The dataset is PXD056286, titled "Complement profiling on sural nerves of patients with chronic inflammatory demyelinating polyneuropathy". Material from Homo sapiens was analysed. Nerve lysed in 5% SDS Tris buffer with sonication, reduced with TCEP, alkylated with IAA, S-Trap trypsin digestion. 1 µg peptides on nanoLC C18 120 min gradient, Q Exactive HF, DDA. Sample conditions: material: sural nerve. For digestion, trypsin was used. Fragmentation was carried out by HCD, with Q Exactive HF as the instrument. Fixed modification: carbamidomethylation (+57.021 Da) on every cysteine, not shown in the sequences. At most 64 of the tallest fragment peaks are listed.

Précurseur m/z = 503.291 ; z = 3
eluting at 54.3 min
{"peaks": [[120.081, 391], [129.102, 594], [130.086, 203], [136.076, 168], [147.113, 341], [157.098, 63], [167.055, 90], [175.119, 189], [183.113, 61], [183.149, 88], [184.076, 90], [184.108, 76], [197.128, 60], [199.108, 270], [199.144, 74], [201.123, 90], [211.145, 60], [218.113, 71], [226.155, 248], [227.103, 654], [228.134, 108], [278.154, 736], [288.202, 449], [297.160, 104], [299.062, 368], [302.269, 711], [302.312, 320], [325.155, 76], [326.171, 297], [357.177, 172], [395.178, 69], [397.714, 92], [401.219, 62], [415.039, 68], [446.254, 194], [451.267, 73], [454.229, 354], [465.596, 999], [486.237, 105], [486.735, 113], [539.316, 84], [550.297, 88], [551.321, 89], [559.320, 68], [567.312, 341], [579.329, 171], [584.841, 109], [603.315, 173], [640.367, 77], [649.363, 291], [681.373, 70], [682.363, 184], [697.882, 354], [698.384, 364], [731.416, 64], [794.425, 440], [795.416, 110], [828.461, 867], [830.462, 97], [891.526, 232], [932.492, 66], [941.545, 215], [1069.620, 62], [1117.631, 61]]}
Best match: LPEVQLPKVPEMK (confidence 0.99)
PTMs: none; Theoretical neutral mass: 1506.8480 Da; Intensity explained: 53%; Cleavages seen: 10 of 12; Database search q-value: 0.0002; Species: Homo sapiens; Order taken from the database: V9-E11
Annotation:
- 465.60: y12 3+
- 828.46: y7
- 278.15: y2
- 129.10: y1-H2O
- 698.38: y12 2+ iso1
- 697.88: y12 2+
- 454.23: int. PEVQ
- 147.11: y1
- 567.31: b5
- 326.17: int. PEV
- 649.36: y11 2+
- 941.55: y8
- 130.09: y1-NH3
- 682.36: int. PKVPEM
- 603.32: y5
- 357.18: int. EVQ
- 584.84: y10 2+
- 486.24: y4-H2O
- 551.32: int. PKVPE
- 550.30: b5-NH3
- 183.15: a2
- 539.32: a5
- 640.37: y11-H2O 2+
- 681.37: b12 2+
- 731.42: y6
- 1069.62: y9
- 211.15: b2